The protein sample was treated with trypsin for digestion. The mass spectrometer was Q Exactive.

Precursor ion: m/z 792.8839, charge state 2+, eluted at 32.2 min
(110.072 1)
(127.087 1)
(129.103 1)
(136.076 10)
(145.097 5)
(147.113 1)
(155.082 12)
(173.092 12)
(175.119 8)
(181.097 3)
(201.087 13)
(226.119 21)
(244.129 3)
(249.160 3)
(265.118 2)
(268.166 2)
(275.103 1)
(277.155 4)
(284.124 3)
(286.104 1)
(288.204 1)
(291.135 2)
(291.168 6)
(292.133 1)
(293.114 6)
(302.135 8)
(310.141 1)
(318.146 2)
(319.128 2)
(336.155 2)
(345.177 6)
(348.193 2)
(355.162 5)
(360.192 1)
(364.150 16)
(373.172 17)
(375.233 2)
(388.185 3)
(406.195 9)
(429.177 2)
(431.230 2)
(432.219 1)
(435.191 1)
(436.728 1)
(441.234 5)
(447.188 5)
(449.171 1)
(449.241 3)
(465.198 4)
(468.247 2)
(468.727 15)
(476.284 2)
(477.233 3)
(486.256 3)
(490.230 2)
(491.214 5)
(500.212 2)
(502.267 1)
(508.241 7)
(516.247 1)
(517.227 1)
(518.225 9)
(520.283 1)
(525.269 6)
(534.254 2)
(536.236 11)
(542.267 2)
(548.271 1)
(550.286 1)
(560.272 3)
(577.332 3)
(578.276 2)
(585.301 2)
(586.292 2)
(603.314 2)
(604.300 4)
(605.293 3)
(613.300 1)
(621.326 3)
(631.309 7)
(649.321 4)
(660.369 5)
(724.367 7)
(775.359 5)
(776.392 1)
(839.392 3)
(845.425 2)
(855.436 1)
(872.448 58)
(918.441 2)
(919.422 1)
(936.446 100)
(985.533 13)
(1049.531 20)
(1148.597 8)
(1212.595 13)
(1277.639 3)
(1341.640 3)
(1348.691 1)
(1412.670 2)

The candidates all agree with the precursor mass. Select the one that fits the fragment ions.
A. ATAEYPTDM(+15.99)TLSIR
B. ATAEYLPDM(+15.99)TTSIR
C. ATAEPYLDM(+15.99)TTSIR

B. Matched ions (b and y): 12 for A, 19 for B and 13 for C.

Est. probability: 0.99
Peaks accounted for: 136.076 -> imm(Y), 145.097 -> a2, 155.082 -> b2-H2O, 173.092 -> b2, 175.119 -> y1, 201.087 -> int(AE), 226.119 -> b3-H2O, 244.129 -> b3, 249.160 -> int(YL-CO), 265.118 -> int(EY-CO), 275.103 -> int(EY-H2O), 277.155 -> int(YL), 284.124 -> int(TAE-H2O), 288.204 -> y2, 293.114 -> int(EY), 302.135 -> int(TAE), 345.177 -> a4, 355.162 -> b4-H2O, 364.150 -> int(AEY), 373.172 -> b4, 375.233 -> y3, 388.185 -> int(EYL-H2O), 406.195 -> int(EYL), 436.728 -> y8-CH4SO(2+), 465.198 -> int(TAEY), 468.727 -> y8(2+), 476.284 -> y4, 477.233 -> int(AEYL), 508.241 -> a5, 518.225 -> b5-H2O, 525.269 -> y9(2+), 536.236 -> b5, 577.332 -> y5, 621.326 -> a6, 631.309 -> b6-H2O, 649.321 -> b6, 660.369 -> y6-CH4SO, 724.367 -> y6, 839.392 -> y7, 872.448 -> y8-CH4SO, 918.441 -> y8-H2O, 919.422 -> y8-NH3, 936.446 -> y8, 985.533 -> y9-CH4SO, 1049.531 -> y9, 1148.597 -> y10-CH4SO, 1212.595 -> y10, 1277.639 -> y11-CH4SO, 1341.640 -> y11, 1348.691 -> y12-CH4SO, 1412.670 -> y12